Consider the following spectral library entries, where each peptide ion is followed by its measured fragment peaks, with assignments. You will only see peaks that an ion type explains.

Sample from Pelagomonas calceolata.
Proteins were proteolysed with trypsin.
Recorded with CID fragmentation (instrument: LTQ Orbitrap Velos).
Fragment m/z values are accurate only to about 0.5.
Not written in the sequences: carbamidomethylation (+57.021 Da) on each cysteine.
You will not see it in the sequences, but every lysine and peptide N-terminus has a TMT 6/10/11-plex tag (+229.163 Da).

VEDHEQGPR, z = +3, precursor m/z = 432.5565
329.2 60 y3 or b1
355.6 100 b4^2+
362.3 53 y6^2+
440.2 21 y4-NH3 or b2-H2O
457.2 92 y4
475.3 19 b6-H2O^2+ or y8-H2O^2+
484.3 33 b6^2+ or y8^2+
573.3 77 b3
574.3 21 b3 isotope
586.3 75 y5
587.3 26 y5 isotope
Match confidence: secure, 99%

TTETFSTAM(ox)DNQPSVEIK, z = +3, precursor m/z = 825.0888
376.2 14 y1
377.1 3 y1 isotope
451.3 21 y6^2+
489.4 14 y2
561.3 3 b3
618.4 26 y3
619.4 8 y3 isotope
662.3 5 b4
717.5 5 y4
723.0 7 b11^2+
778.2 17 b12-H2O^2+ or b12-NH3^2+
786.5 19 y5-H2O
787.3 100 b12^2+
789.6 3 y12^2+
791.6 5 b5-H2O
896.5 7 b6
901.5 64 y6
902.5 25 y6 isotope
993.2 7 b16^2+
997.5 5 b7
1068.5 7 b8
1215.6 3 b9
1572.6 12 b12
1573.7 11 b12 isotope
Match confidence: secure, 99%

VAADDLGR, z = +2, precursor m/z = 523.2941
158.0 5 y1-NH3
175.1 11 y1
301.4 6 a1
328.3 6 y3-NH3
329.2 15 b1
345.2 100 y3
400.3 6 b2
460.3 37 y4
461.2 12 y4 isotope
471.3 7 b3
586.4 44 b4
587.3 13 b4 isotope
700.4 6 y7-NH3
701.4 99 b5
702.4 32 b5 isotope
717.4 16 y7
718.4 6 y7 isotope
814.5 10 b6
871.5 6 b7
872.5 3 b7 isotope
Match confidence: secure, 99%

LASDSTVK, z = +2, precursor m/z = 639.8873
315.4 19 a1
343.3 37 b1
376.3 50 y1
377.2 11 y1 isotope
414.3 26 b2
475.4 18 y2
501.4 18 b3
576.3 11 y3
616.4 67 b4
617.4 13 b4 isotope
663.4 100 y4
664.4 30 y4 isotope
804.5 15 b6
865.6 23 y6
903.5 17 b7
936.6 34 y7
937.7 15 y7 isotope
Match confidence: secure, 99%

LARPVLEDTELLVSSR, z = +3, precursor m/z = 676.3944
448.3 9 y4
505.2 21 b7^2+
553.4 11 b3-NH3 or b8-H2O^2+
561.5 14 y5
562.6 100 b8^2+ or y15^3+
604.0 5 b9-H2O^2+
613.1 7 b9^2+
734.4 40 b11^2+
749.6 11 b5-NH3
750.6 7 b5-NH3 isotope
790.9 32 b12^2+
840.4 11 b13^2+
843.4 8 y15^2+
904.6 27 y8
905.6 14 y8 isotope
1019.6 7 y9
Match confidence: secure, 99%